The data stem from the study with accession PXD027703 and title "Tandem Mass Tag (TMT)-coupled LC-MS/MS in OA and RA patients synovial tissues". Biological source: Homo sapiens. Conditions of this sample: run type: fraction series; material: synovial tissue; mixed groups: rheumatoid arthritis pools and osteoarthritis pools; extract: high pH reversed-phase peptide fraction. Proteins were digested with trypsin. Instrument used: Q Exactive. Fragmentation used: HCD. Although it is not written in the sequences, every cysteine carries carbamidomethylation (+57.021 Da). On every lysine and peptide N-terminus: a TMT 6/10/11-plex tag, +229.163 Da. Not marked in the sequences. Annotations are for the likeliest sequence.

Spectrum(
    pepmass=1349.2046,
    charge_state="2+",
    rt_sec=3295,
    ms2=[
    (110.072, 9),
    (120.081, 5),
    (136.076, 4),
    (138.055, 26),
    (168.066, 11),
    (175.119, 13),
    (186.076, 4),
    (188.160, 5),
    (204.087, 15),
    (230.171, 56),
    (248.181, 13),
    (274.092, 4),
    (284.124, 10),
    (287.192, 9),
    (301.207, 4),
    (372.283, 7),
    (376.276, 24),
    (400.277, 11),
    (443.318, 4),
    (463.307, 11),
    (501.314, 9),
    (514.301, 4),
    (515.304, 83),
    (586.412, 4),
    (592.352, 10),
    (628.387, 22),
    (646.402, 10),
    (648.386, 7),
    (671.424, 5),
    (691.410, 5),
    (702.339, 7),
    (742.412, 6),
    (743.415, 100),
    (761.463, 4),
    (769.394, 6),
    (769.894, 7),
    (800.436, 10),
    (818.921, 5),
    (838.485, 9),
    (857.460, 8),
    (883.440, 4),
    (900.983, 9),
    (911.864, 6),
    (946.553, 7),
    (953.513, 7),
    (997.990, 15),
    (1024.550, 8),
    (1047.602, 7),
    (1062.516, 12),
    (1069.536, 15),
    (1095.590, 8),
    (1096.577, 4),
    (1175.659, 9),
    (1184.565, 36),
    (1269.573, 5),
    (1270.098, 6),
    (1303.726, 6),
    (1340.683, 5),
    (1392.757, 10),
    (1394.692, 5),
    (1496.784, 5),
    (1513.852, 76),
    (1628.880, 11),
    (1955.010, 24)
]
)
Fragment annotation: 175.119 is y1 +R, 501.314 is y5, 648.386 is y6 +F, 761.463 is y7 +L, 946.553 is y9 +GQ, 1047.602 is y10 +T, 1175.659 is y11 +Q, 1303.726 is y12 +Q, 1513.852 is y14 +PL, 1628.880 is y15 +D, 1955.010 is y19, 287.192 is b1 +G, 400.277 is b2 +L, 515.304 is b3 +D, 628.387 is b4 +L, 743.415 is b5 +N(+0.98), 800.436 is b6 +G, 857.460 is b7 +G, 1069.536 is b9 +PD, 1184.565 is b10 +D, 1394.692 is b12 +PL, 372.283 is a2, 1340.683 is prec-NH3 2+, 120.081 is Imm-F, 230.171 is tag ion
Possible sequences:
  GLDLN(+0.98)GGPDDPLQQTGQLFGGLVR	99%
PTMs: deamidation on N5
Monoisotopic mass: 2696.3972 Da
Precursor mass error: -1.0 ppm
Share of listed intensity explained: 63%
Bonds covered: 17 of 23
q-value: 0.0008
Residues whose order the peaks leave open: P8-D9, P11-L12, G16-Q17, G20-V23